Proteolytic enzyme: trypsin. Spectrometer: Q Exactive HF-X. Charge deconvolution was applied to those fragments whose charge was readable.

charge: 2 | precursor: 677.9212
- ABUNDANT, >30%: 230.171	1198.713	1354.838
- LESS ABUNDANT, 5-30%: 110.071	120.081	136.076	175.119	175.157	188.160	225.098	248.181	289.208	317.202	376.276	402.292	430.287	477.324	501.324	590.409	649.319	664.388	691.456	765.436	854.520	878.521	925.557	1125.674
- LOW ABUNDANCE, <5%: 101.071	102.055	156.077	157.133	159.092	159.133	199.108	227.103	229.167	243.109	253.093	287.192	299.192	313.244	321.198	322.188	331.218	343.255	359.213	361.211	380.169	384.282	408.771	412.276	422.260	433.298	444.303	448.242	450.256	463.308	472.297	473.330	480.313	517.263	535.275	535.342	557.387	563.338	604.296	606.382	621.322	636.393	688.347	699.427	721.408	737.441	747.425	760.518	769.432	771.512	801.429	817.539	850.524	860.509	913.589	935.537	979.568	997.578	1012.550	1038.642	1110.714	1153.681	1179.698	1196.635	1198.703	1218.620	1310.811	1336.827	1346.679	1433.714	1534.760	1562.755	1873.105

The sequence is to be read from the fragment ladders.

Charge 2+ and m/z 677.9212 put the neutral mass of the precursor at 1353.828 Da.

y series, read from the C-terminus, beginning at water plus a proton (19.018):
y1 376.276: +357.258 = K(+229.16)
y2 477.324: +101.048 = T
y3 590.409: +113.085 = L/I
y4 691.456: +101.047 = T
y5 854.520: +163.064 = Y
y6 925.557: +71.037 = A
y7 1038.642: +113.085 = L/I
The gap from the last y ion to the whole peptide (MH+) is 316.19, which corresponds to S with the terminal +229.16

The b-ion series, read from the N-terminus, with a start of 1.007 (one proton):
b1 317.202: +316.195 = S with the terminal +229.16
b2 430.287: +113.085 = L/I
b3 501.324: +71.037 = A
b4 664.388: +163.064 = Y
b5 765.436: +101.048 = T
b6 878.521: +113.085 = L/I
b7 979.568: +101.047 = T
Step from the final b ion to the whole peptide (MH+ - H2O): 357.26 = K(+229.16)

(+229.16)-SIAYTLTK(+229.16) is the matched peptide, and its calculated mass is 1353.827 Da. The masses do not tell L from I, so that choice is not read from the ladders.

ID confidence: 99%
Ion assignments: 136.076 (imm. Y), 230.171 (cleaved tag), 289.208 (a1), 317.202 (b1), 376.276 (y1), 402.292 (a2), 412.276 (b2-H2O), 430.287 (b2), 473.330 (a3), 477.324 (y2), 501.324 (b3), 590.409 (y3), 636.393 (a4), 664.388 (b4), 691.456 (y4), 737.441 (a5), 747.425 (b5-H2O), 765.436 (b5), 850.524 (a6), 854.520 (y5), 860.509 (b6-H2O), 878.521 (b6), 925.557 (y6), 979.568 (b7), 1038.642 (y7), 1354.838 (prec)